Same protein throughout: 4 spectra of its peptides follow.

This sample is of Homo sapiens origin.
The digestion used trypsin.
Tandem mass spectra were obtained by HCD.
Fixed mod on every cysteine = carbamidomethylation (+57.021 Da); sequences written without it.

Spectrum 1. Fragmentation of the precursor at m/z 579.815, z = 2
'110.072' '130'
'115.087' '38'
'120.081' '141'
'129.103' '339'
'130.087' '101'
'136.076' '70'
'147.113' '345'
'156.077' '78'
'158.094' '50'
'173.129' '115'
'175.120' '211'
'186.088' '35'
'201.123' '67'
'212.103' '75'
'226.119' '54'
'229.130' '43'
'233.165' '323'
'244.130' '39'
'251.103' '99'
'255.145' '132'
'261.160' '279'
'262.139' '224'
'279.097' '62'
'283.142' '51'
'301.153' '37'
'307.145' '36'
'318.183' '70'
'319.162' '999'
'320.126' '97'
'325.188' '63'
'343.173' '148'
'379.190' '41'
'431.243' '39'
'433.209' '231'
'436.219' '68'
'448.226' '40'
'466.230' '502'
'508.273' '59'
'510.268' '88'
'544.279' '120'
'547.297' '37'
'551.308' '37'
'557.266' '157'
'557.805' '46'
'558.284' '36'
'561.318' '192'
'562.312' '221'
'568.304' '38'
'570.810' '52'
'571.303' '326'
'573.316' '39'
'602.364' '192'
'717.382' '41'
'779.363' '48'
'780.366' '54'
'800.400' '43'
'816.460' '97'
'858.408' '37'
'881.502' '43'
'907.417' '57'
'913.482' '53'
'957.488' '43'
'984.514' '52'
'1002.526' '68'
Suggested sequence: RADVDAATLAR (very high, 99%)
Peak identities:
y1-NH3: 158.094
y1: 175.120
y2-NH3: 229.130
b3: 343.173
b5: 557.266
parent-H2O++: 570.810
parent-NH3++: 571.303
y6: 602.364
y7: 717.382
b8: 800.400
y8: 816.460
b9: 913.482
b10: 984.514
y10: 1002.526

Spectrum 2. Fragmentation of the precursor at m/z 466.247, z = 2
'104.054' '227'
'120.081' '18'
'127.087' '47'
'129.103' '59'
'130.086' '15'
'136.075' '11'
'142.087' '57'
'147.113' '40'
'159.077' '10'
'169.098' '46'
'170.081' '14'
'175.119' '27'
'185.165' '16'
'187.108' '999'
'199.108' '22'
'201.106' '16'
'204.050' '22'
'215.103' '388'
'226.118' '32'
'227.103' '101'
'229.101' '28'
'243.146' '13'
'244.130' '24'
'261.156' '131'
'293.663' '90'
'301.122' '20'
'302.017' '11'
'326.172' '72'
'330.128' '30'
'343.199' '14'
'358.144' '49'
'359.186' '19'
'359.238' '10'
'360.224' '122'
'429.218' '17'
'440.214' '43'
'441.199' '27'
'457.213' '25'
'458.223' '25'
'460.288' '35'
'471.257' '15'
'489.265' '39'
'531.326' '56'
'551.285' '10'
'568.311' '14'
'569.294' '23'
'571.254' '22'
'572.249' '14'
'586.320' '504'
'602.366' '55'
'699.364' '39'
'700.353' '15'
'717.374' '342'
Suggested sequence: DVDAATLAR (very high, 99%)
Peak identities:
y1: 175.119
a2: 187.108
b2: 215.103
int AAT-H2O: 226.118
int AAT: 244.130
b3: 330.128
y3: 359.238
y4: 460.288
y5: 531.326
y6: 602.366

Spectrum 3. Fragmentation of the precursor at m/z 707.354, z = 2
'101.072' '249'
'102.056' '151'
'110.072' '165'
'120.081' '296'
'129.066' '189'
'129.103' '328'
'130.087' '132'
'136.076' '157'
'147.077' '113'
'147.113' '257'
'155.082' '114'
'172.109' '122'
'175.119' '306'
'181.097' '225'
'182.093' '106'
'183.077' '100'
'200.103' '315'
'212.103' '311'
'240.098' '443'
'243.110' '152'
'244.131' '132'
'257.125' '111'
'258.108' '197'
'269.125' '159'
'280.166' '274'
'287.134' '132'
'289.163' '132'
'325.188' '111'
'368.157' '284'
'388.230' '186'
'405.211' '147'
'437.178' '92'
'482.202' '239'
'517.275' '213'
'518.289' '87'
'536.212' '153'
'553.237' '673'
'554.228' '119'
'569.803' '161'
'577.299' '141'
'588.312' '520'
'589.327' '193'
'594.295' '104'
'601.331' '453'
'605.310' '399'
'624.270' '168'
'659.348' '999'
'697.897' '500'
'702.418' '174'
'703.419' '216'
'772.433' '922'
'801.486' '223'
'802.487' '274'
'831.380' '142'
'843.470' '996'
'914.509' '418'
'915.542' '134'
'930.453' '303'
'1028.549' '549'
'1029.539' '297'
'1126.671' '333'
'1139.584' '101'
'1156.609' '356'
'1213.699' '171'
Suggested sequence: EQQNAALAAEVNR (high, 90%)
Peak identities:
immonium Q: 101.072
a1: 102.056
y1: 175.119
b2-H2O: 240.098
int QN: 243.110
int QQ: 257.125
b2: 258.108
y2: 289.163
b3-H2O: 368.157
y3: 388.230
b4-H2O: 482.202
y4: 517.275
b5-H2O: 553.237
y11-H2O++: 569.803
y5: 588.312
b6-H2O: 624.270
y6: 659.348
y7: 772.433
y8: 843.470
y9: 914.509
y10: 1028.549
y11-NH3: 1139.584
y11: 1156.609

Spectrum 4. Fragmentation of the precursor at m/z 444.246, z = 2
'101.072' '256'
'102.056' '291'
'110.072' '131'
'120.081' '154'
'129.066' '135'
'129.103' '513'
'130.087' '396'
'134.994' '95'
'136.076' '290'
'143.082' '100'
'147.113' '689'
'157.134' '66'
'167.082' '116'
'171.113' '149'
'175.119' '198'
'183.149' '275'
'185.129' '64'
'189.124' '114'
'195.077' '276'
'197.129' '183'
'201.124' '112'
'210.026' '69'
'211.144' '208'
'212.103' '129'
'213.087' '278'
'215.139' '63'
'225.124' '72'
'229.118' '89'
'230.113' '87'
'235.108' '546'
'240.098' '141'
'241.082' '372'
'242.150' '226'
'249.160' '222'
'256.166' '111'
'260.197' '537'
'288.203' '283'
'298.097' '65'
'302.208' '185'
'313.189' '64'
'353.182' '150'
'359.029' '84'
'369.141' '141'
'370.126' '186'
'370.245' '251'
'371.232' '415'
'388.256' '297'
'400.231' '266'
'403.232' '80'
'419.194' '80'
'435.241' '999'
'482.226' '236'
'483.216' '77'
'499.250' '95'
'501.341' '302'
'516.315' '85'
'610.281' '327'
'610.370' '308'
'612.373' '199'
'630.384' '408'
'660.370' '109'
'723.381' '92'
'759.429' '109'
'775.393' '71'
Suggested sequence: QEEIQLK (very high, 99%)
Peak identities:
a1: 101.072
immonium E: 102.056
y1-H2O: 129.103
y1-NH3: 130.087
y1: 147.113
a2: 230.113
b2-H2O: 240.098
b2-NH3: 241.082
int IQ: 242.150
y2: 260.197
b3-H2O: 369.141
b3-NH3: 370.126
y3-H2O: 370.245
y3-NH3: 371.232
y3: 388.256
parent-H2O++: 435.241
b4-H2O: 482.226
y4: 501.341
b5-H2O: 610.281
y5-H2O: 612.373
y5: 630.384
y6: 759.429

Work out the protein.
Desmin (DES, P17661).

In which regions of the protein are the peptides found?
EQQNAALAAEVNR (130-142), QEEIQLK (195-201), RADVDAATLAR (212-222), DVDAATLAR (214-222).

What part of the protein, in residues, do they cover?
7% of the sequence (31 out of 470 residues).